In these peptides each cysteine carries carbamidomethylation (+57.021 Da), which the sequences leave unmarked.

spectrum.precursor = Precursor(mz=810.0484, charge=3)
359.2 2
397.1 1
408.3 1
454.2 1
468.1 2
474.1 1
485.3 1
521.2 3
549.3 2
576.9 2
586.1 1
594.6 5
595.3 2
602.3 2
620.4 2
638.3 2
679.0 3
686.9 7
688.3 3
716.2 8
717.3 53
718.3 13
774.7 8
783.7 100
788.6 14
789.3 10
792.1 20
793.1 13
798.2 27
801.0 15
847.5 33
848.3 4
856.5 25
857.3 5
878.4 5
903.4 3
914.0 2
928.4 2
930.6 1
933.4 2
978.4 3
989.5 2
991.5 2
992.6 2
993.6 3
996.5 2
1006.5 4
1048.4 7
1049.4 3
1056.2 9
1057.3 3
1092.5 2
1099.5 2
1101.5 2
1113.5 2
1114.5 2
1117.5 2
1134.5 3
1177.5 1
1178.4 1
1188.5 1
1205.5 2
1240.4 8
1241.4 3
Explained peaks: nothing assigned
Potential peptides: no confident match

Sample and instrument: Species: Homo sapiens. Conditions of this sample: strain: 293T; material: cell lysate; extract: streptavidin affinity purification. Peptides were produced with trypsin as the protease. The measurements were made on LTQ Orbitrap Velos. Fragment m/z values are accurate only to about 0.5.